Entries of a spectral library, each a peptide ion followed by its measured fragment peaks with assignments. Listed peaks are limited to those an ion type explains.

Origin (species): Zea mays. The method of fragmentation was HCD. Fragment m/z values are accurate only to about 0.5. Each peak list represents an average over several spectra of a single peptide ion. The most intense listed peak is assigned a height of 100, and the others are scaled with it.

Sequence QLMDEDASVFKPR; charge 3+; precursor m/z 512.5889
175.12[26.8] y1;214.20[18.1] a2;224.20[15.2] b2-18;272.23[36.4] y2;324.03[16.7] y5^2
367.36[18.6] y6^2;400.37[27.8] y3;506.72[27.7] precursor-18^3;524.97[16.7] y9^2;547.39[100.0] y4
548.37[19.3] y4 13C;573.49[18.5] y10-18^2;582.44[40.6] y10^2;646.52[36.3] y5;733.51[49.0] y6
734.49[15.7] y6 13C;804.54[20.8] y7;919.61[19.5] y8
Assignment confidence: 0.99